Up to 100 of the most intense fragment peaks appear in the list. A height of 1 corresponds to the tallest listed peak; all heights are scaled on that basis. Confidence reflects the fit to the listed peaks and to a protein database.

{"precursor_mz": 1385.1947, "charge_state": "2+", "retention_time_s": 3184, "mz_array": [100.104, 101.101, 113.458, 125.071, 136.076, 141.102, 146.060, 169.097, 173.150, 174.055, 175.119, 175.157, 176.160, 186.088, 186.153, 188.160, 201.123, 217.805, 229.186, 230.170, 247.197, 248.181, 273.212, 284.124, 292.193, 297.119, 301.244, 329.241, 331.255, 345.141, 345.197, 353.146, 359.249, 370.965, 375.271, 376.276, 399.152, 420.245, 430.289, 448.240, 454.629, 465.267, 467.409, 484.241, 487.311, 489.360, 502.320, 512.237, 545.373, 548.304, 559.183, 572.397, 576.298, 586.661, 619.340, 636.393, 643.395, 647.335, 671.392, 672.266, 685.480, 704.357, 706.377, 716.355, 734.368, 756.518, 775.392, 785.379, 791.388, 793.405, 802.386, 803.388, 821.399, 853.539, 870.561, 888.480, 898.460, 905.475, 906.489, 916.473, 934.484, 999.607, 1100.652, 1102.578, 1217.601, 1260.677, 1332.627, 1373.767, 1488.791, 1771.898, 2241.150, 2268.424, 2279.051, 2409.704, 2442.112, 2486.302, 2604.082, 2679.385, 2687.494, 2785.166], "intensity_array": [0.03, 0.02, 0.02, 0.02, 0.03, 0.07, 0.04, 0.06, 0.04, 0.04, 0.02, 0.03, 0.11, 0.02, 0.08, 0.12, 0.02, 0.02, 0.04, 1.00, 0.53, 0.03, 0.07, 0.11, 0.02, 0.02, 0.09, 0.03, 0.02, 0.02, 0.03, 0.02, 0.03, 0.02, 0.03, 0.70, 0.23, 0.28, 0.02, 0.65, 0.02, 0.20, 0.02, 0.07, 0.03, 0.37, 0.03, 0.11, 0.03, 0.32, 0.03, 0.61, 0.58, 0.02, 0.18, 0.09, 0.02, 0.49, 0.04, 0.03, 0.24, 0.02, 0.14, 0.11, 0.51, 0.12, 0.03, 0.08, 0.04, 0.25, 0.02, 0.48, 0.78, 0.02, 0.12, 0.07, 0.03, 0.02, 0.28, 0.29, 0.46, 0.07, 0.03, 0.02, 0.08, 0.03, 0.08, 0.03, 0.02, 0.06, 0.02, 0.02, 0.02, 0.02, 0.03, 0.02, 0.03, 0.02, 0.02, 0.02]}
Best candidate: [TMT6plex]-W[Dioxidation]QASSLPADDLC[Carbamidomethyl]TENAIM[Oxidation]LK[TMT6plex]
Est. probability: 0.90
Competing matches: none in contention
Modifications: a TMT 6/10/11-plex tag on the N-terminus, dioxidation on W1, carbamidomethylation on C12, oxidation on M18 and a TMT 6/10/11-plex tag on K20 | Chemical formula: C113[13C]8H195N27[15N]2O40S2 | Intensity explained: 79% | Bond coverage: 12 of 19 | Species: Mus musculus | Neutral mass: 2768.375 Da | Residues the ladder does not order: P7-A8, L11-I17
Assigned peaks: 141.102 internal PA-CO, 169.097 internal PA, 186.088 internal NA, 201.123 internal SL, 230.170 intact tag, 284.124 internal PAD, 345.141 internal TEN, 359.249 y(1)-NH3, 376.276 y(1), 399.152 internal PADD, 420.245 a(1), 448.240 b(1), 489.360 y(2), 512.237 internal PADDL, 548.304 a(2), 572.397 y(3)-CH4SO, 576.298 b(2), 619.340 a(3), 636.393 y(3), 647.335 b(3), 672.266 internal PADDLC[Carbamidomethyl], 685.480 y(4)-CH4SO, 706.377 a(4), 716.355 b(4)-H2O, 734.368 b(4), 756.518 y(5)-CH4SO, 793.405 a(5), 803.388 b(5)-H2O, 821.399 b(5), 870.561 y(6)-CH4SO, 906.489 a(6), 916.473 b(6)-H2O, 934.484 b(6), 999.607 y(7)-CH4SO, 1100.652 y(8)-CH4SO, 1102.578 b(8), 1217.601 b(9), 1260.677 y(9)-CH4SO, 1332.627 b(10), 1373.767 y(10)-CH4SO, 1488.791 y(11)-CH4SO

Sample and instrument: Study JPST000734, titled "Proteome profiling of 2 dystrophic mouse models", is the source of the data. Sample species: Mus musculus. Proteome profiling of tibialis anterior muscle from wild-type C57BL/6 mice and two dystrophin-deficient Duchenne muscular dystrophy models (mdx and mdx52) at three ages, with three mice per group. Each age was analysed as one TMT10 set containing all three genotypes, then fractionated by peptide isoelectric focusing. Sample conditions: strain: C57BL/6 background; material: tibialis anterior muscle; health: mixed: healthy and Duchenne muscular dystrophy models; time: 80 weeks of age; multiplexed genotypes: wild type, mdx, mdx52 (3 mice each); fraction: IEF fraction 23. Enzymatic digestion was performed using trypsin. Precursors were fragmented using HCD; instrument: Q Exactive.